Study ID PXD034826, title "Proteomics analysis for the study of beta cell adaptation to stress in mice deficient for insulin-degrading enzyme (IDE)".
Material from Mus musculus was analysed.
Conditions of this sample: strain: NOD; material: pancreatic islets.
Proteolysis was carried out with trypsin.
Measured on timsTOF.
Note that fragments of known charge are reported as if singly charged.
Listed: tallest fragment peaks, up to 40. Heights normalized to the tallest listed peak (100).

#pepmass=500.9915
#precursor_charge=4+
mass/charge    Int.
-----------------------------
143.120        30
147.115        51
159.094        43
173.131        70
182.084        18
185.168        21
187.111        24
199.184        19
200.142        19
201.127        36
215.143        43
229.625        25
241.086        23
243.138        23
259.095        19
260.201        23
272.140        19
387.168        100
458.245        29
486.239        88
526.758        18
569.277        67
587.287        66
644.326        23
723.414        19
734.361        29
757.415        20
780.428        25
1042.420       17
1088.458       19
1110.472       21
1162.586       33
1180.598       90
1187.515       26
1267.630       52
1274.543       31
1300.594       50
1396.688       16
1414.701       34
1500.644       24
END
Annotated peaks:
147.115  y1
173.131  int(VT-CO)
201.127  int(VT)
215.143  int(TI)
241.086  int(EE-H2O)
243.138  int(EL)
259.095  int(EE)
260.201  y2
272.140  b2
387.168  b3
458.245  a4
486.239  b4
569.277  b5-H2O
587.287  b5
734.361  b6
1162.586  y10-H2O
1180.598  y10
1267.630  y11
1396.688  y12-H2O
1414.701  y12
Best hit: DRDVTFSPATIEEELIK + a calcium ion in place of two protons (+37.947 Da) (site open)
How sure: 90%
Organism: Mus musculus